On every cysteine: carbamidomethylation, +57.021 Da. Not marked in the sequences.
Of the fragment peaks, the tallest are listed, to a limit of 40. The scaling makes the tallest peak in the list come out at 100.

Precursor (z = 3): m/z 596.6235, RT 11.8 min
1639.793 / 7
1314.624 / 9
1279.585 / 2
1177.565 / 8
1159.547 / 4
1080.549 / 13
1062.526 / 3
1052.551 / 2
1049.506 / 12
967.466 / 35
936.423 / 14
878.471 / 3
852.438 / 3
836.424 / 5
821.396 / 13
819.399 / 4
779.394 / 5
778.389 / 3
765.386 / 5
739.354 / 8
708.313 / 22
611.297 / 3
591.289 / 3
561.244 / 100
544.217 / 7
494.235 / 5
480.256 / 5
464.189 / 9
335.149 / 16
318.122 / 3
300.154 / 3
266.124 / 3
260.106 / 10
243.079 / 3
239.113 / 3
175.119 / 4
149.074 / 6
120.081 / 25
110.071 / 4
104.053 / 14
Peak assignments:
  175.119 y1 +R
  335.149 y2 +C
  464.189 y3 +E
  561.244 y4 +P
  708.313 y5 +F
  821.396 y6 +L
  936.423 y7 +D
  1049.506 y8 +L
  1177.565 y9 +Q
  1314.624 y10 +H
  260.106 b2 +MQ
  611.297 b5 +LTH
  739.354 b6 +Q
  852.438 b7 +L
  967.466 b8 +D
  1080.549 b9 +L
  318.122 y2-NH3
  544.217 y4-NH3
  1159.547 y9-H2O
  1639.793 y13-NH3
  243.079 b2-NH3
  1052.551 a9
  239.113 int(TH)
  266.124 int(HQ)
  480.256 int(QLTH)
  494.235 int(HQLD)
  104.053 imm M
  110.071 imm H
  120.081 imm F
Call: MQLTHQLDLFPECR
P(correct): 0.99
Runners-up: none
Modifications: only the fixed ones
Chemical formula: C77H122N22O23S2
Share of listed intensity explained: 90%
Precursor neutral mass: 1786.849 Da
Residues the ladder does not order: M1-Q2, L3-T4

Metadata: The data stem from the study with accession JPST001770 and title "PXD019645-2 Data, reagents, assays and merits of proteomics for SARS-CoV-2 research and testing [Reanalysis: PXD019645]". The study provides deep-scale proteomes of cell lines used in SARS-CoV-2 research (Calu-3, Caco-2, ACE2-transfected A549 and Vero E6) and follows proteome changes in Vero E6 cells on viral infection. It also builds spectral libraries for DIA and PRM assays of SARS-CoV-2 proteins. Cleaved with trypsin. MS/MS acquired on Orbitrap Fusion Lumos.